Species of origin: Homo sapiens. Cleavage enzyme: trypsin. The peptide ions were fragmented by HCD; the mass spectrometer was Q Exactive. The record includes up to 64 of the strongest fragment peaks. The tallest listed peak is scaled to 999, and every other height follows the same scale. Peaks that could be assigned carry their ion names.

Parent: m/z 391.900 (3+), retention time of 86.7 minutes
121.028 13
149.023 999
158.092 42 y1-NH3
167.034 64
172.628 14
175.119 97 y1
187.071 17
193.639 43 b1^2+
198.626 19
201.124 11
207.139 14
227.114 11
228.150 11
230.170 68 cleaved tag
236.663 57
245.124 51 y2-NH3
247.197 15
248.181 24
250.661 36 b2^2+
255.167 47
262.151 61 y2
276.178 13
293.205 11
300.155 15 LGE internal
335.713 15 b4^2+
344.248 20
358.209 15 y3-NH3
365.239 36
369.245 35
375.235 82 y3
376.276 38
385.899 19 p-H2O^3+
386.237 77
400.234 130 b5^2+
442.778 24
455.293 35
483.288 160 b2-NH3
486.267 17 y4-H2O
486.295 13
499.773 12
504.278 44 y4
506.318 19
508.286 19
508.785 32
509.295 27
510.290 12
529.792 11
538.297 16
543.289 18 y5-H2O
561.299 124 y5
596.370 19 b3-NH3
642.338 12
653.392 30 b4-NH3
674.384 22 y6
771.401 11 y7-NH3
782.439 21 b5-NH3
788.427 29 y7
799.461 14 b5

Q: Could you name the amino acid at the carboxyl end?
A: Arginine, i.e. R.

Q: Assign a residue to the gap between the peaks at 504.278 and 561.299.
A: Gap 57.021: glycine (G), residue mass 57.021.

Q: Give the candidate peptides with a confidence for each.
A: [+229.1629]-RNLGELSR 0.99

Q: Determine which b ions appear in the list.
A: b1, b2, b4 and b5.

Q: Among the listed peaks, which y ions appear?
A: y1, y2, y3, y4, y5, y6 and y7.

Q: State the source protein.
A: Myelin basic protein (MBP, P02686), residues 30 to 37.